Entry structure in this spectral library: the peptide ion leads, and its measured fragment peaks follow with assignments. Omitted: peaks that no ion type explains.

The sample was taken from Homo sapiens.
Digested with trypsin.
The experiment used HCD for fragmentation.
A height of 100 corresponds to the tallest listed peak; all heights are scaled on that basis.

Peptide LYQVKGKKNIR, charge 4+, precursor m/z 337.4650
136.0769 100 imm(Y)
175.1206 10 y1
186.1250 3 internal KG
200.1407 5 internal QV-CO
228.1367 2 internal QV
228.1719 5 internal VK
249.1624 6 a2
257.1624 4 y4-NH3++
264.1367 2 internal YQ-CO
265.6764 4 y4++
288.2059 6 y2
292.1317 21 internal YQ
314.2209 4 internal KGK
329.7238 2 y5++
349.7230 2 y6-NH3++
357.5682 2 y9+++
358.2353 15 y6++
385.2200 3 y3-NH3
402.2493 25 y3
411.9227 76 y10+++
413.2877 2 internal VKGK
413.7697 8 y7-NH3++
422.2834 36 y7++
463.3038 4 y8-NH3++
471.8181 73 y8++
513.3220 2 y4-NH3
527.3366 60 y9-NH3++
530.3454 18 y4
535.8477 22 y9++
658.4440 5 y5
698.4360 3 y6-NH3
715.4633 38 y6
843.5577 8 y7
Estimated probability: 99%